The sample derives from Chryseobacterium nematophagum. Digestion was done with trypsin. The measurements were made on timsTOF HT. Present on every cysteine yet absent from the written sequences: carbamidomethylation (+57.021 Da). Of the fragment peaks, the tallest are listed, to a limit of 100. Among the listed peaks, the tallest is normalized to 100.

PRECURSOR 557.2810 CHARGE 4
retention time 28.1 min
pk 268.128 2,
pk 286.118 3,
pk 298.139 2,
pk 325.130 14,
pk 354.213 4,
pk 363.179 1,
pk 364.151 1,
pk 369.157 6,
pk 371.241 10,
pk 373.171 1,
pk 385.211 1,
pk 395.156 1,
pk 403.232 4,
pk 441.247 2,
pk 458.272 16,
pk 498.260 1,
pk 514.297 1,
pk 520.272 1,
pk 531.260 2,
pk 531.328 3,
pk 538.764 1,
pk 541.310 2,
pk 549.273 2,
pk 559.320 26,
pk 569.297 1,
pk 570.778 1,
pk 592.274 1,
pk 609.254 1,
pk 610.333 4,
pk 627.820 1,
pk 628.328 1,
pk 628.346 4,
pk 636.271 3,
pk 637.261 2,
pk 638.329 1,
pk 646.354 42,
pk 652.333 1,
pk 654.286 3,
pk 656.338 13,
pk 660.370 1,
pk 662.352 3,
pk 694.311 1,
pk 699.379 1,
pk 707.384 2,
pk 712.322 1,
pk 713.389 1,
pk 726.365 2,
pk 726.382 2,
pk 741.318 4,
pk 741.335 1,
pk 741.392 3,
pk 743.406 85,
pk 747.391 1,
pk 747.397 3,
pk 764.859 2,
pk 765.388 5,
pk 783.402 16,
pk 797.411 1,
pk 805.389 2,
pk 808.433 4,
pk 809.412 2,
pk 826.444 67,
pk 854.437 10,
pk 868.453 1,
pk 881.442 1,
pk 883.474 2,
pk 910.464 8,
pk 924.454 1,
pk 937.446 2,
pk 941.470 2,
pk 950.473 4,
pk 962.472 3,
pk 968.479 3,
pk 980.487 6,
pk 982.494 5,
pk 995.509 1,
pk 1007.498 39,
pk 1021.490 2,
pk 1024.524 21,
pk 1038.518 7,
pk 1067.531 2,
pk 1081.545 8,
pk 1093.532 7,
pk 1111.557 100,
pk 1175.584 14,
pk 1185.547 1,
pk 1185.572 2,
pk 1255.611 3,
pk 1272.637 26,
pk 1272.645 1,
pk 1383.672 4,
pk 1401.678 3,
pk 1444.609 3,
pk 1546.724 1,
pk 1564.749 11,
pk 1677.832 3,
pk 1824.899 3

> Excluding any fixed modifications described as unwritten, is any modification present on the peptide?
No, none.

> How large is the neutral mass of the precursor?
That works out to 2225.095 Da: (m/z − 1.00728) × 4.

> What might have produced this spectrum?
GKSEFIYEPHQYSEKIDR
Chance of being right: 99%

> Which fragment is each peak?
y3 = 403.232, y4-NH3 = 514.297, b5-H2O = 531.260, y4 = 531.328, b5 = 549.273, y10-H2O++ = 627.820, y5 = 660.370, b6 = 662.352, y6 = 747.397, y7 = 910.464, b8-NH3 = 937.446, y15-H2O++ = 968.479, y8-NH3 = 1021.490, y8 = 1038.518, y9 = 1175.584, y10-NH3 = 1255.611, y10 = 1272.637, y11-H2O = 1383.672, y11 = 1401.678, y12-H2O = 1546.724, y12 = 1564.749, y13 = 1677.832, y14 = 1824.899